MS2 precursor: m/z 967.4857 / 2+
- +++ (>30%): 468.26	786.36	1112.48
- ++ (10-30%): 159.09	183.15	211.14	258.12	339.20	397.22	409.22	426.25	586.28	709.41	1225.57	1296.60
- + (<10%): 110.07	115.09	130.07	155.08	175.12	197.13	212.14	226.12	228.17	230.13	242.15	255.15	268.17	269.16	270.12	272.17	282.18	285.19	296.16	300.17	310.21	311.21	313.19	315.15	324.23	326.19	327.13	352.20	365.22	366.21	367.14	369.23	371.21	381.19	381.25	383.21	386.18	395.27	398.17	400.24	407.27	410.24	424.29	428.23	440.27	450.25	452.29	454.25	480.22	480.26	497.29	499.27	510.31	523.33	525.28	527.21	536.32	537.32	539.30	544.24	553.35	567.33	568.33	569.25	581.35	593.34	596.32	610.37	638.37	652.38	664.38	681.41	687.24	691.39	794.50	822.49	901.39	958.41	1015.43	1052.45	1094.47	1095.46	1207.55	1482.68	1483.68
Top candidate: AGLPLWALPGGDAEC[Carbamidomethyl]PGPR
Conf.: confident, 99%
Mods: carbamidomethylation on C15
Calculated mass: 1932.9516 Da
From protein: Platelet glycoprotein V (GP5, P40197)
Residues: 458-476
Measured neutral mass: 1932.957 Da
Order taken from the database: A1-L3, A13-E14, P16-G17
Matched peaks: 155.08 internal PG | 159.09 imm. W | 175.12 y1 | 183.15 internal LP-CO | 211.14 internal LP | 230.13 internal WA-CO | 242.15 b3 | 255.15 y2-NH3 | 258.12 internal WA | 268.17 internal GLP | 272.17 y2 | 282.18 internal ALP | 300.17 internal LW | 311.21 a4 | 324.23 internal LPL | 327.13 internal PGGD | 339.20 b4 | 371.21 internal LWA | 381.25 internal GLPL | 397.22 internal PLW | 398.17 internal PGGDA | 409.22 y4-NH3 | 424.29 a5 | 426.25 y4 | 452.29 b5 | 468.26 internal PLWA | 510.31 internal LPLW | 527.21 internal PGGDAE | 569.25 y5-NH3 | 581.35 internal PLWAL | 586.28 y5 | 610.37 a6 | 638.37 b6 | 681.41 a7 | 691.39 b7-H2O | 709.41 b7 | 786.36 y7 | 794.50 a8 | 822.49 b8 | 901.39 y8 | 958.41 y9 | 1015.43 y10 | 1094.47 y11-H2O | 1095.46 y11-NH3 | 1112.48 y11 | 1207.55 y12-H2O | 1225.57 y12 | 1296.60 y13 | 1482.68 y14 | 1483.68 y14 isotope

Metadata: The sample was taken from Homo sapiens. Recorded for this sample: clinical group: histologically normal; time: adult; material: platelets; extract: basic reversed-phase peptide fractionation; method: basic reversed-phase fractionation, LTQ Orbitrap Velos; fraction: 01. These are HCD spectra.